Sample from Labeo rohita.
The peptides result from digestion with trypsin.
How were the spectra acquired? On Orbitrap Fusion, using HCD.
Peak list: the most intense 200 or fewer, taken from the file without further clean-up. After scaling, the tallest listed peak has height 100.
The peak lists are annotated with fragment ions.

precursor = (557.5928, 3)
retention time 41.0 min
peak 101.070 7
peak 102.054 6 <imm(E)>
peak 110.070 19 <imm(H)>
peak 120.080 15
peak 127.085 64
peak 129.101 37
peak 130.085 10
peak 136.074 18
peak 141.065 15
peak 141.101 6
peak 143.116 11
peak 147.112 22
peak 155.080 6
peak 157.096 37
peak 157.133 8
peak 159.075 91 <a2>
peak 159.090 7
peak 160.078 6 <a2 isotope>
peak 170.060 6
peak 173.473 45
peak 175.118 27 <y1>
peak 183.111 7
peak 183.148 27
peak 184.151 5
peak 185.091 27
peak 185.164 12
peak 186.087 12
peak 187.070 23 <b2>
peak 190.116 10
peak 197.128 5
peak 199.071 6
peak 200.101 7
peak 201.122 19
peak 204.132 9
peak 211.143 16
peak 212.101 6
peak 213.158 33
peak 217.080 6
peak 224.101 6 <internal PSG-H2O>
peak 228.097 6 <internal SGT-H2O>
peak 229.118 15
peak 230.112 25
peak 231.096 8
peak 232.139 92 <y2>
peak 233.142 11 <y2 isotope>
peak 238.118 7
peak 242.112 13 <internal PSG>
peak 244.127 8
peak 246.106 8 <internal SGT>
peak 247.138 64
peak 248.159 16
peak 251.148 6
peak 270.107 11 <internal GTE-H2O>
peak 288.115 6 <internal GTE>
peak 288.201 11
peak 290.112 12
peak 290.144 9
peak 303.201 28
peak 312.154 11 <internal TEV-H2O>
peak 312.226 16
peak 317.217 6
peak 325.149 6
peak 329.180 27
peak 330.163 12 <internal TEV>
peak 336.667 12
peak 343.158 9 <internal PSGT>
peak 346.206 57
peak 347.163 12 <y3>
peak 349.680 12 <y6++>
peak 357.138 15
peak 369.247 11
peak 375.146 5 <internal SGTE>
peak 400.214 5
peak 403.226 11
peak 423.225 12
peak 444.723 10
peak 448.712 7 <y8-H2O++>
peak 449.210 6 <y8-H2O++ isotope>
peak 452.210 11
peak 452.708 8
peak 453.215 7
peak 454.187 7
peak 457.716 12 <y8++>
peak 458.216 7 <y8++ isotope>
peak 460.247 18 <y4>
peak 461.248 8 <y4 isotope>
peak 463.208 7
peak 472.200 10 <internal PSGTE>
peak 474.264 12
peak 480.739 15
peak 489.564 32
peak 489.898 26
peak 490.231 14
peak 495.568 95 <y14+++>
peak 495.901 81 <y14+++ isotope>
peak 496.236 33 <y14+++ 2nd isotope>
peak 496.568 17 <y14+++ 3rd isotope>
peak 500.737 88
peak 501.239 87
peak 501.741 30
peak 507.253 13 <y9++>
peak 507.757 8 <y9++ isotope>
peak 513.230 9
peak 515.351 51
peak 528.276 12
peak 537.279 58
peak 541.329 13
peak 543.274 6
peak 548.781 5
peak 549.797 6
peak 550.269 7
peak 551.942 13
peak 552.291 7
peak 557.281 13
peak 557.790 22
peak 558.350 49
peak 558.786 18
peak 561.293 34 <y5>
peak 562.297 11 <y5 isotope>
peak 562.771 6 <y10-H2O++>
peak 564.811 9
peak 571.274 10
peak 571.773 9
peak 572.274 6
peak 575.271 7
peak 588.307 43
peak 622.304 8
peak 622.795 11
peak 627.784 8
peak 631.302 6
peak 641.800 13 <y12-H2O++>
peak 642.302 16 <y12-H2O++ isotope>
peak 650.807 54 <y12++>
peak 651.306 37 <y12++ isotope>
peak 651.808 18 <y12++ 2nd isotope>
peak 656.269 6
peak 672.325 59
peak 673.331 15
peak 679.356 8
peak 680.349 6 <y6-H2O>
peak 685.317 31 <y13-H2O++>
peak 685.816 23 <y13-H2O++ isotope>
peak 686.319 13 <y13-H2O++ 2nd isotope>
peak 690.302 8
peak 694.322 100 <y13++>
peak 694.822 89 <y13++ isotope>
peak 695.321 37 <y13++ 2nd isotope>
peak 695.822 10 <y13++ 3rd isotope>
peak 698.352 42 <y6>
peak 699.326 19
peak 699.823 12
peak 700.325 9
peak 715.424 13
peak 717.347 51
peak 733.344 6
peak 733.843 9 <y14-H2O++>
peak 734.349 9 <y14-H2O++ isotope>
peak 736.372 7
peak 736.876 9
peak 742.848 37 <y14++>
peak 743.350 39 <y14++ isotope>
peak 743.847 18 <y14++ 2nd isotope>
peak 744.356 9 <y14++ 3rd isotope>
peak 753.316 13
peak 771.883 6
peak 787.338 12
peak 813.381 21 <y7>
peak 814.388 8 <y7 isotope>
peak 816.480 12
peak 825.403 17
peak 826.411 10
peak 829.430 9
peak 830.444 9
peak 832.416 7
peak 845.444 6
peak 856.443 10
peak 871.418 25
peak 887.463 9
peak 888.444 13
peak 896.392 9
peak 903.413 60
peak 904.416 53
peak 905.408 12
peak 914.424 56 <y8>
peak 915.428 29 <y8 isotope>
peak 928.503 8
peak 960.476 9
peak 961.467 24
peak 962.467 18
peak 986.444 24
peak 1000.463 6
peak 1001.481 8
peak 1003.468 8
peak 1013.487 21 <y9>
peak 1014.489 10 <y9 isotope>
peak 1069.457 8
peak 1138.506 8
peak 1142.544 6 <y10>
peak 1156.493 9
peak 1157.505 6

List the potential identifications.
- DAPSGTEVTDHTLDGR - very high